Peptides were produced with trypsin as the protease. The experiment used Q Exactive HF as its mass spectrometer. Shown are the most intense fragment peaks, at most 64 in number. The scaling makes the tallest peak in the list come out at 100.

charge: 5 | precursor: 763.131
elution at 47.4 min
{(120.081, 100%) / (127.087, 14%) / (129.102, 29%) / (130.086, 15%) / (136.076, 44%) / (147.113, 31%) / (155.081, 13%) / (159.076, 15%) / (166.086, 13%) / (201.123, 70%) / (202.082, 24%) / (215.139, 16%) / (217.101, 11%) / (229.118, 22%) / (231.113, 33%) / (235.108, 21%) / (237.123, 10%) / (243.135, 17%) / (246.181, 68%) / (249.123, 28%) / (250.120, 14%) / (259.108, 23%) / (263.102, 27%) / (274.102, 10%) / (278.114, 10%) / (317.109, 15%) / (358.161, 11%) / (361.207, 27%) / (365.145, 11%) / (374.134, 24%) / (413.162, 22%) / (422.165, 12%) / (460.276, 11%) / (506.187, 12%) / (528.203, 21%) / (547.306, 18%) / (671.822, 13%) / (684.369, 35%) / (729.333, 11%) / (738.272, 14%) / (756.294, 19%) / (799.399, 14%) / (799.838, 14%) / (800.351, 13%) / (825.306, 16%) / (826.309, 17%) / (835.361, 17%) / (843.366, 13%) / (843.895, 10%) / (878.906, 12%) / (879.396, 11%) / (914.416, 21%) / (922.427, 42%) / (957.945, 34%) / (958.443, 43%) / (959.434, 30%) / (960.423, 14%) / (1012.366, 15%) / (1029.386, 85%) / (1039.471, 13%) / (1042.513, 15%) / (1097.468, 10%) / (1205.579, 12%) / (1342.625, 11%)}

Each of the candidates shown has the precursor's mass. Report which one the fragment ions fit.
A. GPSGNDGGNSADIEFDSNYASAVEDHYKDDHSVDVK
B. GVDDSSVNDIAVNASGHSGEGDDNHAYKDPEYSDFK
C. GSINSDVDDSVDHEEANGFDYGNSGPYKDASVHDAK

A, which is GPSGNDGGNSADIEFDSNYASAVEDHYKDDHSVDVK.

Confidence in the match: 99%
Peak labels: immonium F 120.081, b12 1029.386, internal-DI-CO 201.123, y2 246.181, immonium Y 136.076, y17++ iso1 958.443, y16++ 922.427, y6 684.369, y17++ 957.945, y1 147.113, y1-H2O 129.102, internal-FD 263.102, y3 361.207, internal-NS 202.082, internal-DI 229.118, internal-YA 235.108, b6 528.203, y8 914.416, b9 756.294, y5 547.306, b10-H2O iso1 826.309, internal-IE 243.135, internal-IE-CO 215.139, b10-H2O 825.306, b12-NH3 1012.366, internal-SA 159.076, internal-DSN 317.109, y1-NH3 130.086, y9 1042.513, internal-NY-CO 250.120, a2 127.087, y7 799.399, b9-H2O 738.272, y11++ 671.822, y18++ 1039.471, b2 155.081, y10 1205.579, y15++ 878.906, internal-DIE 358.161, internal-SNY 365.145, y4 460.276, y11 1342.625, y12++ 729.333, internal-SAD 274.102, internal-NY 278.114